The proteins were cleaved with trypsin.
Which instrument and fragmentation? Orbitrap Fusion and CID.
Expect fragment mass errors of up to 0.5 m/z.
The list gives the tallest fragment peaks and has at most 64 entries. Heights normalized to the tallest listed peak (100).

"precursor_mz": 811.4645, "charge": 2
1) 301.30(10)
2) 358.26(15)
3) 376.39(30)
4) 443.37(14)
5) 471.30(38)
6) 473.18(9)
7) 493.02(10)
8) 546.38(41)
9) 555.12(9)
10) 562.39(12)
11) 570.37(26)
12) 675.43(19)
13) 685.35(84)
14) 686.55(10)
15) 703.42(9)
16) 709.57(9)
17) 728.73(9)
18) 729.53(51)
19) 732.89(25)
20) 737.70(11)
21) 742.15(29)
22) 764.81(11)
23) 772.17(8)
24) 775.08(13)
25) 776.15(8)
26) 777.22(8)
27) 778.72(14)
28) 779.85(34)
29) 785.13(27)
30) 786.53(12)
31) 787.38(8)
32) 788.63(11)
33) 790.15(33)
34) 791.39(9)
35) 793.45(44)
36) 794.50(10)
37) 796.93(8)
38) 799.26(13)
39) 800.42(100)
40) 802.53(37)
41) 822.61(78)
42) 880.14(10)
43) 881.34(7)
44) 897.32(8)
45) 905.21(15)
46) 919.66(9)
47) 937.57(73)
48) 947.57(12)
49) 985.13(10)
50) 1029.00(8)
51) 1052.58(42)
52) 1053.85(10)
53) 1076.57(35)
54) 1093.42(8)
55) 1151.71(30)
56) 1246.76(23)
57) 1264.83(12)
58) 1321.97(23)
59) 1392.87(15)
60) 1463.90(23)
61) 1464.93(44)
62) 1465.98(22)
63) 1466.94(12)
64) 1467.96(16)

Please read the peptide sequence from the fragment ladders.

The precursor at m/z 811.4645, charge 2+, has a neutral mass of 1620.914 Da.

y series, reading in from the C-terminus, initial value water plus a proton (19.018):
y1 376.39: +357.37 = K(+229.16)
y(n) 546.38: +169.99 = a gap, perhaps A + V, or G + L/I
y(n) 675.43: +129.05 = E
y(n) 822.61: +147.18 = F
y(n) 937.57: +114.96 = D
y(n) 1052.58: +115.01 = D
y(n) 1151.71: +99.13 = V
y(n) 1264.83: +113.12 = L/I
The whole peptide (MH+) lies 357.09 above the last y ion, matching a gap, perhaps Q, or A + G, after taking off the terminal +229.16

b ladder from the N-terminus, baseline proton = 1.007:
b1 301.30: +300.29 = A with the terminal +229.16
b2 358.26: +56.96 = G
b3 471.30: +113.04 = L/I
b4 570.37: +99.07 = V
b5 685.35: +114.98 = D
b6 800.42: +115.07 = D
b7 947.57: +147.15 = F
b8 1076.57: +129.00 = E
Difference between MH+ less water and the last b ion: 527.34 = an open gap

Putting the steps together: [+229.1629]-AGLVDDFE[gap 169.99]K[+229.1629]. This is not a full sequence. Mass does not tell L from I, so L stands for either.

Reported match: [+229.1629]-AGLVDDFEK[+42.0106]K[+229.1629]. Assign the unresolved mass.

The gap of 169.99 is K[+42.0106], calculated 170.106.
Total: 1620.913 Da calculated, 1620.914 Da from the precursor.

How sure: 0.99
Peaks accounted for:
301.30 b1
358.26 b2
376.39 y1
443.37 a3
471.30 b3
546.38 y2
570.37 b4
675.43 y3
685.35 b5
800.42 b6
802.53 p-H2O²⁺
822.61 y4
937.57 y5
947.57 b7
1052.58 y6
1076.57 b8
1151.71 y7
1246.76 b9 or y8-H2O
1264.83 y8